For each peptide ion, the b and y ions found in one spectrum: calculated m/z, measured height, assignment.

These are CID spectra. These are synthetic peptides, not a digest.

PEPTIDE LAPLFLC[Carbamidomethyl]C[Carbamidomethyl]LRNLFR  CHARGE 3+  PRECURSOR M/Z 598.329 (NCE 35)
175.12 1 y1
185.13 4 b2
218.14 1 y3 2+
275.16 1 y4 2+
282.18 1 b3
322.19 1 y2
353.21 1 y5 2+
395.27 2 b4
409.75 1 y6 2+
435.27 1 y3
489.77 1 y7 2+
542.33 4 b5
549.31 2 y4
569.78 6 y8 2+
622.84 1 b10 2+
626.33 7 y9 2+
655.42 2 b6
679.86 1 b11 2+
699.86 16 y10 2+
705.42 1 y5
736.40 1 b12 2+
756.40 3 y11 2+
804.93 100 y12 2+
809.93 1 b13 2+
815.45 1 b7
818.50 1 y6
840.45 1 y13 2+
975.48 1 b8
1088.56 1 b9

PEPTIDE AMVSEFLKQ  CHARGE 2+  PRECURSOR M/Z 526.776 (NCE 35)
147.08 1 y1
203.08 39 b2
268.17 1 y4 2+
275.17 60 y2
302.15 29 b3
376.20 1 y6 2+
388.26 16 y3
389.19 14 b4
425.74 35 y7 2+
453.74 7 b8 2+
491.26 7 y8 2+
518.23 48 b5
535.32 23 y4
664.37 19 y5
665.30 22 b6
751.40 93 y6
778.38 95 b7
850.47 86 y7
906.48 100 b8
981.51 1 y8

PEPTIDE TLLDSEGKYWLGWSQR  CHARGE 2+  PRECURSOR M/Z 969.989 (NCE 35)
303.18 2 y2
328.22 1 b3
390.21 16 y3
443.25 4 b4
504.26 1 b9 2+
530.28 2 b5
548.27 1 y8 2+
576.29 11 y4
597.30 1 b10 2+
612.32 3 y9 2+
633.31 79 y5
659.32 7 b6
682.35 1 b12 2+
705.35 4 y11 2+
716.35 5 b7
746.39 47 y6
748.87 64 y12 2+
775.39 2 b13 2+
806.38 26 y13 2+
844.44 14 b8
862.92 36 y14 2+
882.93 2 b15 2+
919.47 8 y15 2+
932.47 84 y7
1007.50 27 b9
1095.54 100 y8
1193.58 17 b10
1223.63 16 y9
1280.65 53 y10
1306.67 24 b11
1363.69 5 b12
1409.70 14 y11
1496.73 14 y12
1549.77 12 b13
1611.76 11 y13
1636.80 2 b14
1724.84 3 y14
1764.86 4 b15

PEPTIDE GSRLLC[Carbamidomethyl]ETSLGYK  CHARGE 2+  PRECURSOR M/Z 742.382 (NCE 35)
301.16 10 b3
310.18 18 y2
344.18 1 b6 2+
367.20 43 y3
399.21 1 y7 2+
414.25 6 b4
459.23 2 b8 2+
479.22 1 y8 2+
480.28 24 y4
502.75 3 b9 2+
527.33 23 b5
535.76 1 y9 2+
559.29 2 b10 2+
567.31 24 y5
587.80 6 b11 2+
592.30 1 y10 2+
668.36 45 y6
669.33 17 b12 2+
670.36 7 y11 2+
687.36 14 b6
713.87 3 y12 2+
797.40 15 y7
816.40 55 b7
917.45 22 b8
957.43 37 y8
1004.48 32 b9
1070.52 19 y9
1117.57 72 b10
1174.59 100 b11
1183.60 19 y10
1337.65 72 b12
1339.70 2 y11

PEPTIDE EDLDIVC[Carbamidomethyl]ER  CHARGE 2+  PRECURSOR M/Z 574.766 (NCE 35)
175.12 2 y1
245.08 4 b2
282.13 1 y4 2+
304.16 7 y2
338.68 1 y5 2+
358.16 4 b3
396.19 1 y6 2+
452.73 5 y7 2+
464.19 74 y3
473.19 7 b4
510.24 1 y8 2+
563.26 100 y4
586.27 12 b5
676.34 21 y5
685.34 11 b6
791.37 22 y6
845.37 2 b7
904.46 7 y7
974.41 1 b8
1019.48 1 y8

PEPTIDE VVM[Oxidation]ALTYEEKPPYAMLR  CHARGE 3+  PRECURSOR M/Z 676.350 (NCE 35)
199.14 8 b2
210.13 1 y3 2+
288.20 3 y2
327.18 1 y5 2+
346.18 18 b3
375.70 2 y6 2+
417.22 12 b4
419.24 3 y3
424.23 61 y7 2+
488.28 10 y8 2+
490.28 4 y4
530.30 19 b5
552.80 12 y9 2+
617.32 13 y10 2+
631.35 19 b6
639.33 8 b11 2+
653.34 15 y5
687.85 76 b12 2+
698.85 44 y11 2+
749.37 100 y12 2+
750.40 29 y6
769.38 6 b13 2+
794.41 4 b7
804.90 5 b14 2+
847.45 34 y7
923.45 9 b8
926.96 1 b16 2+
975.54 1 y8
1052.50 13 b9
1104.59 2 y9
1180.59 7 b10
1277.64 1 b11
1396.69 1 y11
1497.74 1 y12